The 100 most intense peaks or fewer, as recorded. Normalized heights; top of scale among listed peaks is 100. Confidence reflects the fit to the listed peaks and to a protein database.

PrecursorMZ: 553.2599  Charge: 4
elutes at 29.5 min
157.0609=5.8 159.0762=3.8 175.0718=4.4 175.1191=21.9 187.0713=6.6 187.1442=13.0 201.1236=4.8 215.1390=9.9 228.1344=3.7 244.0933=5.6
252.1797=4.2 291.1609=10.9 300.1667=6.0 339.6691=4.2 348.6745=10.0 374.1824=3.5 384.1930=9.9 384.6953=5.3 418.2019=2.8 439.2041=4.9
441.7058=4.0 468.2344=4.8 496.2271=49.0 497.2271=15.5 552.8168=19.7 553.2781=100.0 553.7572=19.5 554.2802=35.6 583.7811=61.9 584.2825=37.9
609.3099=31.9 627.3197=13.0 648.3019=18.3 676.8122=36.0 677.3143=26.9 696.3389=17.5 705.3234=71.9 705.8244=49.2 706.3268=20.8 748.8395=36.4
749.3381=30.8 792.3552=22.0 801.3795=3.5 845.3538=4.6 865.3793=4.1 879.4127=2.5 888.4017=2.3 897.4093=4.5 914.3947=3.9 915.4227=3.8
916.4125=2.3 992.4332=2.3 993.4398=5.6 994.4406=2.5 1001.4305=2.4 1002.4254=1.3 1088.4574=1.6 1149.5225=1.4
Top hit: EGGRGGISSGGEGVQDRDSSFR - secure
Mods: none; Chemical formula: C87H140N32O36; Share of listed intensity explained: 72%; Bond coverage: 11 of 21; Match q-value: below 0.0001; Precursor neutral mass: 2209.010 Da
Assignments: 157.0609 internal SS-H2O, 159.0762 a2, 175.0718 internal SS, 175.1191 y1, 187.0713 b2, 201.1236 internal IS, 228.1344 internal VQ, 244.0933 b3, 348.6745 b8-H2O++, 384.1930 y6++, 384.6953 y6++ isotope, 439.2041 b5-H2O, 441.7058 y7++, 496.2271 b6-H2O, 497.2271 b6-H2O isotope, 583.7811 y10++, 584.2825 y10++ isotope, 609.3099 b7-H2O, 627.3197 b7, 648.3019 y11++, 676.8122 y12++, 677.3143 y12++ isotope, 696.3389 b8-H2O, 705.3234 y13++, 705.8244 y13++ isotope, 706.3268 y13++ 2nd isotope, 748.8395 y14++, 749.3381 y14++ isotope, 792.3552 y15++, 801.3795 b9, 865.3793 y7-NH3, 897.4093 b11-H2O, 915.4227 b11, 993.4398 y8-NH3, 994.4406 y8-NH3 isotope, 1149.5225 y10-NH3

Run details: Material from Mus musculus was analysed. Sample conditions: material: nuclear extract; extract: GFP-trap immunoprecipitate. Cleavage enzyme: trypsin. How were the spectra acquired? On Q Exactive HF-X, using HCD.